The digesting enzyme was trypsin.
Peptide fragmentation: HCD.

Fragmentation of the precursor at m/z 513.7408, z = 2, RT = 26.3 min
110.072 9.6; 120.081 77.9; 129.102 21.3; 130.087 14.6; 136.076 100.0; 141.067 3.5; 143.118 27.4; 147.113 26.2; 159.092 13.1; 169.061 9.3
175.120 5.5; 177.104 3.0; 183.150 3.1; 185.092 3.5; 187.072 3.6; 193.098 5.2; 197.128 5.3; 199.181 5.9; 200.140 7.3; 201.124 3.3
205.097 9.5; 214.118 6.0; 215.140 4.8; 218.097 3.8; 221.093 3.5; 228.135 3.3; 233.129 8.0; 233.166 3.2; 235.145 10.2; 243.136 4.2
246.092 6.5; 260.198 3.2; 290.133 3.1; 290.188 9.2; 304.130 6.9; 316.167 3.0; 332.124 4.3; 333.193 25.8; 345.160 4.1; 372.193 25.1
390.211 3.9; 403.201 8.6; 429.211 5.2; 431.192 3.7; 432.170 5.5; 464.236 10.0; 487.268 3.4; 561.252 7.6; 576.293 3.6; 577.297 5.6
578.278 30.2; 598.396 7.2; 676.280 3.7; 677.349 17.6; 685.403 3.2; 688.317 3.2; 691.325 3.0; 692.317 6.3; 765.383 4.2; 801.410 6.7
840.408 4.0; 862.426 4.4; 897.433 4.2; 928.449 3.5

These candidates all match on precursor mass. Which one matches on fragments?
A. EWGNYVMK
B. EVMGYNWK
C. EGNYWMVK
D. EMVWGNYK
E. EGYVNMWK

E, sequence EGYVNMWK.

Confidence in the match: confident
Peak labels: 136.076 -> Imm-Y, 578.278 -> y(4), 147.113 -> y(1), 333.193 -> y(2), 129.102 -> y(1)-H2O, 677.349 -> y(5), 130.087 -> y(1)-NH3, 159.092 -> Imm-W, 464.236 -> y(3), 169.061 -> b(2)-H2O, 561.252 -> y(4)-NH3, 246.092 -> internal-NM, 214.118 -> internal-VN, 432.170 -> internal-NMW, 193.098 -> internal-GY-CO, 332.124 -> b(3)-H2O, 897.433 -> y(7), 345.160 -> internal-VNM, 840.408 -> y(6), 218.097 -> internal-NM-CO, 676.280 -> b(6)-H2O, 431.192 -> b(4)-H2O, 187.072 -> b(2), 221.093 -> internal-GY, 316.167 -> y(2)-NH3